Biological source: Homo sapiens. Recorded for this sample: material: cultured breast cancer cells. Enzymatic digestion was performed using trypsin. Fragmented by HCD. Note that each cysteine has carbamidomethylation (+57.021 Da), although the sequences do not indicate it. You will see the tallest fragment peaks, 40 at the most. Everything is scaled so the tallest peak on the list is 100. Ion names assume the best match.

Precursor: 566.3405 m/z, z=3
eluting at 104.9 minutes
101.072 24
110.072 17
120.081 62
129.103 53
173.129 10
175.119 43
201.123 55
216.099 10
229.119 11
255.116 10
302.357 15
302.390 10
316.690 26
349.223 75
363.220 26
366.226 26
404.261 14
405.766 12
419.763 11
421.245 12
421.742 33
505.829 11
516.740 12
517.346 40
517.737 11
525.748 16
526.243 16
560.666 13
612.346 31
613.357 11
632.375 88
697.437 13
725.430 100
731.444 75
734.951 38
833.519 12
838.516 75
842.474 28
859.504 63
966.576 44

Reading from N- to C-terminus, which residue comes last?
R, that is, arginine.

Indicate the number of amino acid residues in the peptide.
A total of 14 residues.

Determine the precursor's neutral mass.
1696.000 Da, calculated as (m/z − 1.00728) × 3.

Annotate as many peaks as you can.
175.12 y1 +R | 404.26 y3 +TK | 517.35 y4 +L | 632.38 y5 +D | 316.69 y5 2+ | 731.44 y6 +V | 366.23 y6 2+ | 859.50 y7 +Q | 734.95 y12 2+ | 229.12 b2 +DL | 612.35 b5 +LRN | 725.43 b6 +L | 363.22 b6 2+ | 838.52 b7 +L | 419.76 b7 2+ | 966.58 b8 +Q | 842.47 y7-NH3 | 421.25 y7-H2O 2+ | 421.74 y7-NH3 2+ | 201.12 a2 | 697.44 a6 | 560.67 parent-NH3 3+ | 101.07 immonium Q

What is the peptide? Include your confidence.
1. DLLRNLLQVDLTKR (confidence 99%)

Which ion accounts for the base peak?
That peak, m/z 725.430, is b6: the first 6 residues (DLLRNL), charge 1+.